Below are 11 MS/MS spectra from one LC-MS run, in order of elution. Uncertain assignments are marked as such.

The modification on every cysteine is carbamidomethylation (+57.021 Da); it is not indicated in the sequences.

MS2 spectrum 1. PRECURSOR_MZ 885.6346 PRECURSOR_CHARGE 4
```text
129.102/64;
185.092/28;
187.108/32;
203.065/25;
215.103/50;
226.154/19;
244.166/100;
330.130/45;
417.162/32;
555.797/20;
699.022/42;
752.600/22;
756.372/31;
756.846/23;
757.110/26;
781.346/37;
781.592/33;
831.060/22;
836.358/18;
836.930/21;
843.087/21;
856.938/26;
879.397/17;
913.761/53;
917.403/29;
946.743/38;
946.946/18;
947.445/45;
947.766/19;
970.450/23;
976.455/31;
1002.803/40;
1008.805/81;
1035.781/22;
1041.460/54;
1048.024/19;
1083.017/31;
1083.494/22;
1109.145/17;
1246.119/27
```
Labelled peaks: 244.17 [y2], 129.10 [y1-H2O], 1041.46 [y28^3], 215.10 [b2], 330.13 [b3], 699.02 [y17^3], 187.11 [a2], 417.16 [b4], 756.37 [y19^3], 555.80 [y9^2], 1048.02 [y17^2], 226.15 [y2-H2O]
Peptide call: VDDSPSTS[Phospho]GGSSDGDQRESVQQEPEREQVQPK as its M+1 isotope (outside chance, 15%); or VDDSPS[Phospho]TSGGSSDGDQRESVQQEPEREQVQPK as its M+1 isotope (outside chance, 15%); or VDDSPSTSGGSS[Phospho]DGDQRESVQQEPEREQVQPK as its M+1 isotope (outside chance, 10%); or VDDSPSTSGGS[Phospho]SDGDQRESVQQEPEREQVQPK as its M+1 isotope (outside chance, 10%)

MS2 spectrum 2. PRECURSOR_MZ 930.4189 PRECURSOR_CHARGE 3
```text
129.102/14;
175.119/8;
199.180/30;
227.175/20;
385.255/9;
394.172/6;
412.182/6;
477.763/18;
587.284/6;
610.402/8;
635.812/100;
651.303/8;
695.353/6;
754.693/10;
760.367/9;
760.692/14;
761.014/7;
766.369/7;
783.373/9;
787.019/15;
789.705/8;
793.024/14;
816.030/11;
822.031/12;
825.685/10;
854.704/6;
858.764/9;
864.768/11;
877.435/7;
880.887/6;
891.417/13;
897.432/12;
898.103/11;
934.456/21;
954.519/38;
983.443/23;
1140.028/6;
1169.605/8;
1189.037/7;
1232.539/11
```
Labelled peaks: 635.81 [y11^2], 199.18 [a2], 983.44 [y17^2], 934.46 [y17-H3PO4^2], 227.18 [b2], 897.43 [precursor-H3PO4^3], 1232.54 [y23-H3PO4^2], 175.12 [y1], 651.30 [y5], 1189.04 [y22-H2O^2], 394.17 [b3], 587.28 [y10^2]
Peptide call: IIS[Phospho]PGSSTPSSTRS[Phospho]PPPGRDESYPR as its M+1 isotope (uncertain, 45%); or IISPGSST[Phospho]PSSTRS[Phospho]PPPGRDESYPR as its M+1 isotope (outside chance, 20%); or IISPGS[Phospho]STPSSTRS[Phospho]PPPGRDESYPR as its M+1 isotope (outside chance, 5%)

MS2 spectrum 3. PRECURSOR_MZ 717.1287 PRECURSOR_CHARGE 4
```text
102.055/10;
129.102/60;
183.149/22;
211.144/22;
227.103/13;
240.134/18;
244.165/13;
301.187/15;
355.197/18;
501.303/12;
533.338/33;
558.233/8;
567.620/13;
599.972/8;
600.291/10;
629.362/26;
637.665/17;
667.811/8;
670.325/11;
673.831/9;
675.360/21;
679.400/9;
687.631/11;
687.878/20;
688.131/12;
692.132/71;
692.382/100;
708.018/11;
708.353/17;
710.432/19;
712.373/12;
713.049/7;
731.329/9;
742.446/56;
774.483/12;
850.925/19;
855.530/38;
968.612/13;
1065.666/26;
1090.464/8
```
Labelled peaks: 692.38 [precursor-H3PO4^4 isotope], 692.13 [precursor-H3PO4^4], 129.10 [y1-H2O], 742.45 [y7], 855.53 [y8], 533.34 [y10^2], 629.36 [y6], 1065.67 [y10], 211.14 [internal PL], 183.15 [internal PL-CO], 710.43 [y13^2], 850.93 [b15-H3PO4^2], 355.20 [internal KPE], 708.35 [b18^3 isotope], 301.19 [y3], 968.61 [y9], 244.17 [y2], 227.10 [internal PE], 501.30 [y5], 712.37 [precursor-NH3^4], 774.48 [y14^2], 708.02 [b18^3], 670.33 [b17^3], 102.06 [imm. E], 673.83 [b12-H3PO4^2], 731.33 [b7-H3PO4], 1090.46 [b10-H3PO4]
Peptide call: T[Phospho]RTSSSETEEKKPEKPLILQSLGPK as its M+2 isotope (outside chance, 20%); or TRTSS[Phospho]SETEEKKPEKPLILQSLGPK as its M+2 isotope (outside chance, 20%); or TRTSSS[Phospho]ETEEKKPEKPLILQSLGPK as its M+2 isotope (outside chance, 20%); or TRTS[Phospho]SSETEEKKPEKPLILQSLGPK as its M+2 isotope (outside chance, 20%)

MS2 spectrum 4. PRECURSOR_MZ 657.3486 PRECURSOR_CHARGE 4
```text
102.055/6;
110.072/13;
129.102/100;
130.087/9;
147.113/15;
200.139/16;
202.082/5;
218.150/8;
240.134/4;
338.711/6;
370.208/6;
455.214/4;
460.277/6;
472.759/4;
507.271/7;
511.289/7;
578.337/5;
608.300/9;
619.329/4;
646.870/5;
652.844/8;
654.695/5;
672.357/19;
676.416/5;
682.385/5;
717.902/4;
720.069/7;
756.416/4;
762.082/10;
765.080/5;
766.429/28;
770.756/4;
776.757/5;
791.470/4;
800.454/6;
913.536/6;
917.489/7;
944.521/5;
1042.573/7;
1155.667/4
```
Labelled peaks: 129.10 [y1-H2O], 766.43 [y14^2], 672.36 [y6], 200.14 [b2], 147.11 [y1], 110.07 [imm. H], 130.09 [y1-NH3], 652.84 [precursor-NH3^4], 218.15 [y2], 511.29 [y14^3], 917.49 [y17^2], 720.07 [y20^3], 1042.57 [y9], 800.45 [y7], 370.21 [b4-H3PO4], 913.54 [y8], 102.06 [imm. E], 460.28 [y4], 654.70 [y18^3], 682.39 [y12^2], 646.87 [y11^2], 202.08 [internal SN], 578.34 [y10^2], 1155.67 [y10], 455.21 [internal PDEL], 717.90 [y13^2], 240.13 [internal PAA]
Peptide call: AKTS[Phospho]PVKSNTPAAHLEIKPDELAK as its M+1 isotope (favoured, 80%); or AKT[Phospho]SPVKSNTPAAHLEIKPDELAK as its M+1 isotope (outside chance, 10%)

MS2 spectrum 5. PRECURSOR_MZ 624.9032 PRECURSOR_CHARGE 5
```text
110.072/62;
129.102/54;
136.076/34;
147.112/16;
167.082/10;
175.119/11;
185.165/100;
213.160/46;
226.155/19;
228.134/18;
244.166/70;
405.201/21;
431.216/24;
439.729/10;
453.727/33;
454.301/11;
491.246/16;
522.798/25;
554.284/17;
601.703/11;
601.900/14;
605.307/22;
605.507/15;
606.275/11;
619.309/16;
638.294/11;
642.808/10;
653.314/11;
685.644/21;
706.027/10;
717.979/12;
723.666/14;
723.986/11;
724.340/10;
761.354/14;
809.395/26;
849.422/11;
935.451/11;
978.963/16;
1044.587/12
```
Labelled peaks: 244.17 [y2], 110.07 [imm. H], 129.10 [y1-H2O], 136.08 [imm. Y], 453.73 [b7-H3PO4^2], 809.40 [b6-H3PO4], 522.80 [y10^2], 405.20 [b6-H3PO4^2], 226.16 [y2-H2O], 147.11 [y1], 619.31 [y17^3], 1044.59 [y10], 454.30 [y4], 638.29 [b15^3], 706.03 [y19^3]
Peptide call: KYREYS[Phospho]PPYAPSHQQYPPSHATPLPK as its M+1 isotope (probable, 90%)
Bond coverage: 7 of 25

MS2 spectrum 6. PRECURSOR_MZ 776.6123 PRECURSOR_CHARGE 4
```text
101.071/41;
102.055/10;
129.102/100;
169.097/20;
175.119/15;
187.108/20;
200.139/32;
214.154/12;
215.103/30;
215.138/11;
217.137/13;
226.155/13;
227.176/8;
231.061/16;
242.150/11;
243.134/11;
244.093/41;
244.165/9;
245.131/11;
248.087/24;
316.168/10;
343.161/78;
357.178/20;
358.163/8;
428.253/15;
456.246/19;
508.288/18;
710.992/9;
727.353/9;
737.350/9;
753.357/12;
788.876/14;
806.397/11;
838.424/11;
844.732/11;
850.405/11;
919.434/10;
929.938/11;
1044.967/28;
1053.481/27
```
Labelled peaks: 343.16 [b3], 101.07 [imm. Q], 215.10 [b2], 1053.48 [y20-H3PO4^2], 248.09 [y2], 357.18 [internal DQI], 187.11 [a2], 456.25 [b4], 508.29 [internal PAGGPK], 231.06 [y2-NH3], 428.25 [a4], 316.17 [internal IMA]
Peptide call: VDQIIMAKPAGGPKPPS[Phospho]GKKDWDDDQND as its M+1 isotope (uncertain, 60%)

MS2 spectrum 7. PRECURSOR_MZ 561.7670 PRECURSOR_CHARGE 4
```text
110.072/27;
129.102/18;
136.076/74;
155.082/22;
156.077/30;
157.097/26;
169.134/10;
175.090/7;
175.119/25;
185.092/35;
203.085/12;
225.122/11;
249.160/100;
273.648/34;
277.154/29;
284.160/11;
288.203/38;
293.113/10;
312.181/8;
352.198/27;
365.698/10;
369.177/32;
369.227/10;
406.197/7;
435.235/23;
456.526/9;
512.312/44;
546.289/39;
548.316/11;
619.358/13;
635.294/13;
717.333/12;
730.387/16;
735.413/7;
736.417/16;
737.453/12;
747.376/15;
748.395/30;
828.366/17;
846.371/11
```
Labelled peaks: 546.29 [y4], 185.09 [b2], 273.65 [y4^2], 369.18 [internal PGVD], 110.07 [imm. H], 157.10 [a2], 175.12 [y1], 747.38 [y13-H3PO4^2], 225.12 [y3^2], 284.16 [b3], 312.18 [y2]
Peptide call: SPVPGVDPVVSHS[Phospho]PFDPHHR as its M+1 isotope (favoured, 65%); or SPVPGVDPVVS[Phospho]HSPFDPHHR as its M+1 isotope (outside chance, 25%)

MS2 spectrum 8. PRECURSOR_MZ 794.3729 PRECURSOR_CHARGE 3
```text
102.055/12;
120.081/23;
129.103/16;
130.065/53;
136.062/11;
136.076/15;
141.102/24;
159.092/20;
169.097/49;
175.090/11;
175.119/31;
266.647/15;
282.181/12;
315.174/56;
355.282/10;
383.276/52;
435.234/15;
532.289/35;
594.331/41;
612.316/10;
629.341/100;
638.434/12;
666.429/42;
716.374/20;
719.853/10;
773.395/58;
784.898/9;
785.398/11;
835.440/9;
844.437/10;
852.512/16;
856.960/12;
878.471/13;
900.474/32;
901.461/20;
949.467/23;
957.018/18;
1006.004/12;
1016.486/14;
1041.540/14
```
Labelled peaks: 629.34 [y5], 773.40 [y7], 315.17 [y5^2], 383.28 [b3], 666.43 [b6], 532.29 [y4], 175.12 [y1], 159.09 [imm. W], 901.46 [y9], 716.37 [y6], 852.51 [b7], 136.08 [imm. Y], 266.65 [y4^2], 435.23 [y3], 1016.49 [y10], 638.43 [a6], 102.06 [imm. E], 844.44 [y8], 719.85 [b13-H3PO4^2], 355.28 [a3], 612.32 [y5-NH3]
Peptide call: RLLPSVWS[Phospho]ESEDGAGSPPPYR as its M+1 isotope (favoured, 65%); or RLLPSVWSES[Phospho]EDGAGSPPPYR as its M+1 isotope (outside chance, 35%)

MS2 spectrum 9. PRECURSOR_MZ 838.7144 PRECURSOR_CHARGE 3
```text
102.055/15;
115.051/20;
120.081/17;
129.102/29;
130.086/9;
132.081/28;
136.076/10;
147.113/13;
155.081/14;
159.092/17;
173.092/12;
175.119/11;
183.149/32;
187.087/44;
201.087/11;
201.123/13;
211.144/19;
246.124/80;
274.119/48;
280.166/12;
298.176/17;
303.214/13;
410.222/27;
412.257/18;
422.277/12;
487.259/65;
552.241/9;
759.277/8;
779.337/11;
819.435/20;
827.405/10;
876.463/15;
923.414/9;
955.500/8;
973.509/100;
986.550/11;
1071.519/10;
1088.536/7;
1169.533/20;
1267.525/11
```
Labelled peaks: 973.51 [y10], 246.12 [a2], 487.26 [y10^2], 274.12 [b2], 183.15 [internal PL-CO], 129.10 [y1-H2O], 410.22 [y8^2], 819.44 [y8], 211.14 [internal PL], 159.09 [imm. W], 120.08 [imm. F], 876.46 [y9], 155.08 [internal PG], 147.11 [y1], 201.12 [internal IS], 422.28 [y3], 1071.52 [y11-NH3], 130.09 [y1-NH3], 955.50 [y10-H2O], 1088.54 [y11]
Peptide call: SWPLS[Phospho]ISDSDSGLDPGPGAGDFKK as its M+1 isotope (outside chance, 35%); or SWPLSIS[Phospho]DSDSGLDPGPGAGDFKK as its M+1 isotope (outside chance, 20%); or SWPLSISDSDS[Phospho]GLDPGPGAGDFKK as its M+1 isotope (outside chance, 20%); or SWPLSISDS[Phospho]DSGLDPGPGAGDFKK as its M+1 isotope (outside chance, 15%)

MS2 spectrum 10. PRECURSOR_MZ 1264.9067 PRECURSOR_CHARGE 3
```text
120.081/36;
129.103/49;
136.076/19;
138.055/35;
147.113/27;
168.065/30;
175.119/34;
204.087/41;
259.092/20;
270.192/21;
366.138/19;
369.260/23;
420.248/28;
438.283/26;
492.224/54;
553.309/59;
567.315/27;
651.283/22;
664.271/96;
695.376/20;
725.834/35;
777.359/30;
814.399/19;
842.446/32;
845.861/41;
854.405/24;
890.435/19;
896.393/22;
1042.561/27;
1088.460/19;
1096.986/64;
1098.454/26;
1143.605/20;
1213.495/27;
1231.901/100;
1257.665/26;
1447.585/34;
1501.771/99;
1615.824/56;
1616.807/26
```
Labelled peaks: 1231.90 [precursor-H3PO4^3], 1501.77 [y13], 1096.99 [b20-H3PO4^2], 553.31 [b5-H3PO4], 1615.82 [y14], 492.22 [b9-H3PO4^2], 129.10 [y1-H2O], 845.86 [b15-H3PO4^2], 120.08 [imm. F], 1447.59 [b13-H3PO4], 842.45 [y7], 420.25 [y4], 567.32 [y5], 147.11 [y1], 1213.50 [b11-H3PO4], 1042.56 [y9], 438.28 [b4-H3PO4], 1257.67 [y11], 1098.45 [b10-H3PO4], 854.41 [b8-H3PO4], 369.26 [b3], 896.39 [b16-H3PO4^2], 651.28 [b5], 270.19 [b2], 695.38 [y6], 1143.61 [y10]
Peptide call: RIVS[Phospho]DGEDEDDSFKDTSSINPFNTSLFQFSSVK as its M+1 isotope (secure, 98%)
Bond coverage: 13 of 32

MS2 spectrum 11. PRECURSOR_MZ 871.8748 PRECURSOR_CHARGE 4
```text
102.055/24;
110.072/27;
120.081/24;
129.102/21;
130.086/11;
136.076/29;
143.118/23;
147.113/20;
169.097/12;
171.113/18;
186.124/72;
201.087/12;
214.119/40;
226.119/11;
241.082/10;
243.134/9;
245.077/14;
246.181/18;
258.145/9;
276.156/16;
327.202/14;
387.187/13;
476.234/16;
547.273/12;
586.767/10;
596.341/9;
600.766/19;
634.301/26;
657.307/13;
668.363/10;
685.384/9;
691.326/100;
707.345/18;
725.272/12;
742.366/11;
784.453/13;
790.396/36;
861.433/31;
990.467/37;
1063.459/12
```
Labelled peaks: 691.33 [y7], 186.12 [a2], 214.12 [b2], 990.47 [y10], 790.40 [y8], 861.43 [y9], 136.08 [imm. Y], 634.30 [y6], 102.06 [imm. E], 143.12 [internal AV-CO], 129.10 [y1-H2O], 147.11 [y1], 171.11 [internal AV], 476.23 [y4], 276.16 [y2], 327.20 [b3], 245.08 [internal ED], 784.45 [b8], 387.19 [y3-H2O], 547.27 [y5], 201.09 [internal AE], 130.09 [y1-NH3], 668.36 [b7-NH3], 243.13 [internal IE], 596.34 [b6-H2O], 685.38 [b7], 258.15 [y2-H2O]
Peptide call: NVLSSLAVYAEDS[Phospho]EPES[Phospho]DGEAGIEAVGSAAEEK as its M+1 isotope (uncertain, 60%); or NVLSSLAVY[Phospho]AEDS[Phospho]EPESDGEAGIEAVGSAAEEK as its M+1 isotope (outside chance, 15%); or NVLSSLAVY[Phospho]AEDSEPES[Phospho]DGEAGIEAVGSAAEEK as its M+1 isotope (outside chance, 10%)

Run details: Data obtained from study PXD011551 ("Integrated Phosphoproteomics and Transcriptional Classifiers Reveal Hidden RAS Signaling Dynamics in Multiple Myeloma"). Sample species: Homo sapiens. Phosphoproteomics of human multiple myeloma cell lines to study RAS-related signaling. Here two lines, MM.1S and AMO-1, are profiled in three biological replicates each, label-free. Experimental condition: health: multiple myeloma; strain: MM.1S; extract: phosphopeptide enrichment (Fe3+-IMAC). The digesting enzyme was trypsin. How were the spectra acquired? On Q Exactive Plus, using HCD.